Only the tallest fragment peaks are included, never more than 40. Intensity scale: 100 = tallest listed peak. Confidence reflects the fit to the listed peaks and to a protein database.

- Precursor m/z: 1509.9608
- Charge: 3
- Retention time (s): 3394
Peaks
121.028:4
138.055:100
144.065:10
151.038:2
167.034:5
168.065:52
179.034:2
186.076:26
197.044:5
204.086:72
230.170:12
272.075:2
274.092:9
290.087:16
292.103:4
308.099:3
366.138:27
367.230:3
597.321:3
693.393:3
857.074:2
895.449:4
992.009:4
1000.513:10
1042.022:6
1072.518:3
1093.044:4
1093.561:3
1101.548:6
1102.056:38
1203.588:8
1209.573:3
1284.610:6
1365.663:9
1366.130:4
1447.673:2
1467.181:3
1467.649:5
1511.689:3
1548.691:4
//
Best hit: [TMT6plex]-HTEQAEFHVSDN[Glycan:HexNAc4Hex5NeuAc1NeuGc2]K[TMT6plex] (90%)
Modified residues: a TMT 6/10/11-plex tag on the N-terminus, an N-glycan of composition HexNAc4Hex5NeuAc1NeuGc2 on N12 and a TMT 6/10/11-plex tag on K13
Theoretical neutral mass: 4526.8742 Da
Error: -3.0 ppm
Neutral mass: 4526.861 Da
Assigned peaks:
367.230,b(1) +[TMT6plex]-H
597.321,b(3) +TE
1072.518,b(7)
1209.573,b(8) +H
138.055,ox HexNAc fragment
144.065,ox HexNAc fragment
168.065,ox HexNAc-2H2O
186.076,ox HexNAc-H2O
204.086,ox HexNAc
274.092,ox NeuAc-H2O
290.087,ox NeuGc-H2O
292.103,ox NeuAc
308.099,ox NeuGc
366.138,ox HexHexNAc
1000.513,Y0²⁺
1102.056,Y1²⁺
1203.588,Y2²⁺
1284.610,Y3²⁺
1365.663,Y4²⁺
230.170,intact tag

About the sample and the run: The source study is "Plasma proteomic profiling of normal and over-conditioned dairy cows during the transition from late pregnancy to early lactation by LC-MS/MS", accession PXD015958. Source organism: Bos taurus. The study asks how the plasma proteome of dairy cows changes during the transition from late pregnancy to early lactation, and whether it differs between over-conditioned (high body condition score) and normal cows. Plasma from 5 cows per group at days -49, +7 and +21 relative to calving was measured by TMT 10plex quantitative proteomics, with a pooled internal standard in each plex. Experimental condition: strain: Holstein; material: blood plasma. Proteolysis was carried out with trypsin. The mass spectrometer was Q Exactive Plus.